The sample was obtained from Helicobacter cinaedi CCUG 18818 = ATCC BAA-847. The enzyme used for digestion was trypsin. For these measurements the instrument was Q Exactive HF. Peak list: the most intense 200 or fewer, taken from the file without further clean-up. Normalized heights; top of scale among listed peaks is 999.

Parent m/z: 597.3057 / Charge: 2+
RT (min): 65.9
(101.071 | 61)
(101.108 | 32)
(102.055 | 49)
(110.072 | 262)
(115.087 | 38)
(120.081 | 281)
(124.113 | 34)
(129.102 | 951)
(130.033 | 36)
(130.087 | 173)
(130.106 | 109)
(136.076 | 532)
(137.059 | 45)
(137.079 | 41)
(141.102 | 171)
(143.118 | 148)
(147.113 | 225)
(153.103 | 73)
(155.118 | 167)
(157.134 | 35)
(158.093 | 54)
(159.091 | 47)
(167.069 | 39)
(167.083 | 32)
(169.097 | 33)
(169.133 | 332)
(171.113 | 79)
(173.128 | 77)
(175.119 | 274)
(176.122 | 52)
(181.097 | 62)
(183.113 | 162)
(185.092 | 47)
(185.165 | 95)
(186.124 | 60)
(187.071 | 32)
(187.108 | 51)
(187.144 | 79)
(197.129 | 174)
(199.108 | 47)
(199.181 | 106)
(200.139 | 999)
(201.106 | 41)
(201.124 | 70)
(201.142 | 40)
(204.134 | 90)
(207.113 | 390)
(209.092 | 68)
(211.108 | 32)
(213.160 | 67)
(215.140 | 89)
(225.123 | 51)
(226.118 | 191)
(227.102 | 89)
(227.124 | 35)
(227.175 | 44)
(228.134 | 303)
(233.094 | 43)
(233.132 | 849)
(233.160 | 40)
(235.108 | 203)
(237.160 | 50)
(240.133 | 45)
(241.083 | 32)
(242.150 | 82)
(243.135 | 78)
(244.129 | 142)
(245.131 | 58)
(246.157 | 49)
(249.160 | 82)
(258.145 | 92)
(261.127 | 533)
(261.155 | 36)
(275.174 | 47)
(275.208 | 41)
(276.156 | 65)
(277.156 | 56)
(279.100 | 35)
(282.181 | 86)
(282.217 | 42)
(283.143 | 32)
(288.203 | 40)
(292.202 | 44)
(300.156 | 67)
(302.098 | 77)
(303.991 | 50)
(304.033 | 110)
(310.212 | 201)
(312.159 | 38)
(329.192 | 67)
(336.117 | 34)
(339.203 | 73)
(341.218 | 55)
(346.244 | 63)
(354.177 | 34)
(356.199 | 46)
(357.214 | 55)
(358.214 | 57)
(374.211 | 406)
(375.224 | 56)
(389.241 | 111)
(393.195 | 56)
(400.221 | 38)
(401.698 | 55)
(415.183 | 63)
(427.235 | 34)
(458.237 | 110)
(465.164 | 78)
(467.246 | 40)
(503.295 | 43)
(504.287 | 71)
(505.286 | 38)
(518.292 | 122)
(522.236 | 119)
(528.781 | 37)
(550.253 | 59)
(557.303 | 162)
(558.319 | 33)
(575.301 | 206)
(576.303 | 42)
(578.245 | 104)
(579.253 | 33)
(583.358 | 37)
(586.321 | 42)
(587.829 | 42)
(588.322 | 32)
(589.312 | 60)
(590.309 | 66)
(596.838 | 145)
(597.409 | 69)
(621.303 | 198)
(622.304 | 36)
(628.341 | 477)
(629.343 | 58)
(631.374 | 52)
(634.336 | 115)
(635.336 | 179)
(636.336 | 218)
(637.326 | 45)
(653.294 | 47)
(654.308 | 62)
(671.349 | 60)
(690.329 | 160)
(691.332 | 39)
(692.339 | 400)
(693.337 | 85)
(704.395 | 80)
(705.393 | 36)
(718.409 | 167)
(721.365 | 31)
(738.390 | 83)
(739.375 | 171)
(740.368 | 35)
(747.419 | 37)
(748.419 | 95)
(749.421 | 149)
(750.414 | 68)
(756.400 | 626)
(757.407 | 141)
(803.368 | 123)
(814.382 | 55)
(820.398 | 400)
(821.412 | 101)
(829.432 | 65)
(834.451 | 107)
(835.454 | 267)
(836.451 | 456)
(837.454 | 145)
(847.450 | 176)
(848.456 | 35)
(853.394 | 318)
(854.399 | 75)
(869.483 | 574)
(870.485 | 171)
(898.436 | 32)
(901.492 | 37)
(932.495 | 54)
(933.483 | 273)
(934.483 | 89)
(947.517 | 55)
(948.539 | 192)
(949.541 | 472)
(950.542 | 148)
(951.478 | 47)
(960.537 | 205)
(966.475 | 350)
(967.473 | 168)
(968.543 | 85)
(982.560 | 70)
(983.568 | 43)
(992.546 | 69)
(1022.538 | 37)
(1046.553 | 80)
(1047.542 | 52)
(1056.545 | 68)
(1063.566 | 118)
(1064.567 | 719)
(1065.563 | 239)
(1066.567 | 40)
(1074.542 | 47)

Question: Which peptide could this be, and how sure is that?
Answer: M[Oxidation]LLQAVEM[Oxidation]AR
ID confidence: almost certain, 99%
Other possibilities: none in contention

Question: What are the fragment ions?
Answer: 101.071: immonium Q, 102.055: immonium E, 158.093: y1-NH3, 175.119: y1, 176.122: y1 isotope, 197.129: b2-CH4SO, 233.132: a2, 246.157: y2, 261.127: b2, 310.212: b3-CH4SO, 329.192: y3-CH4SO, 356.199: b3-H2O, 374.211: b3, 393.195: y3, 401.698: y7-H2O++, 458.237: y8-H2O++, 467.246: y8++, 522.236: y4, 557.303: y5-CH4SO, 621.303: y5, 622.304: y5 isotope, 628.341: y6-CH4SO, 629.343: y6-CH4SO isotope, 692.339: y6, 693.337: y6 isotope, 756.400: y7-CH4SO, 757.407: y7-CH4SO isotope, 803.368: y7-NH3, 820.398: y7, 869.483: y8-CH4SO, 870.485: y8-CH4SO isotope, 933.483: y8, 934.483: y8 isotope
Probable second peptide in the scan: KDLSIMQSLR [z=2] - 244.129: b2, 288.203: y2, 357.214: b3, 503.295: y4, 634.336: y5, 747.419: y6, 834.451: y7